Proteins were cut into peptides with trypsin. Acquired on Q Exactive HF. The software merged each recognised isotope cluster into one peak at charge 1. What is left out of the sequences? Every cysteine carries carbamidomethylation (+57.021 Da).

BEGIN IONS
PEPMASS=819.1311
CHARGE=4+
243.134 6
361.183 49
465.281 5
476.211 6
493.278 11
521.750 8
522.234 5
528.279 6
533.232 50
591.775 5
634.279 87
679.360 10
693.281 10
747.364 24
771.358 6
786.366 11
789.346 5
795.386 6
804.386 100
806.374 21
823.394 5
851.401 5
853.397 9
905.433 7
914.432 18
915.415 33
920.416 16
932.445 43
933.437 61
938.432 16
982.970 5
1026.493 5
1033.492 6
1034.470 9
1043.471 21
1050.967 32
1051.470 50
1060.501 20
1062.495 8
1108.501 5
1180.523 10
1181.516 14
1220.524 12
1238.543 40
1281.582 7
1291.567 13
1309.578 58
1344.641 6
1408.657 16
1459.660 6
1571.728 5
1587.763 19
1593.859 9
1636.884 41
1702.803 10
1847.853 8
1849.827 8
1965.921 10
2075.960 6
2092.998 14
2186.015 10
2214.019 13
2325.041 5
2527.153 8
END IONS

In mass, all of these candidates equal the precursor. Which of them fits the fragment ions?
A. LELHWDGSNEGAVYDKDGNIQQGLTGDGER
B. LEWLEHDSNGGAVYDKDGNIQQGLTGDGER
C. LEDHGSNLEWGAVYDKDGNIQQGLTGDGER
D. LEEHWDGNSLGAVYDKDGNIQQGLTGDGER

A (LELHWDGSNEGAVYDKDGNIQQGLTGDGER). Count of matched b and y ions: 29 for A, 26 for B, 26 for C and 26 for D.

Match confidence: 99%
Peak assignments: b2 = 243.134 | y3 = 361.183 | a4 = 465.281 | y4 = 476.211 | b4 = 493.278 | y10-H2O++ = 521.750 | y5 = 533.232 | y6 = 634.279 | b5 = 679.360 | y7 = 747.364 | b14++ = 786.366 | y8 = 804.386 | b7 = 851.401 | b25+++ = 914.432 | y9-NH3 = 915.415 | y9 = 932.445 | y17++ = 933.437 | b8 = 938.432 | y18++ = 982.970 | b9-H2O = 1034.470 | y10-NH3 = 1043.471 | b19++ = 1050.967 | b19++ isotope = 1051.470 | y10 = 1060.501 | b10 = 1181.516 | b11-H2O = 1220.524 | b11 = 1238.543 | a12 = 1281.582 | b12-H2O = 1291.567 | b12 = 1309.578 | y13 = 1344.641 | b13 = 1408.657 | b14 = 1571.728 | y15 = 1587.763 | y16 = 1702.803 | y17-H2O = 1847.853 | y20-NH3 = 2075.960 | y20 = 2092.998 | a20 = 2186.015 | b20 = 2214.019 | b21-NH3 = 2325.041 | b23 = 2527.153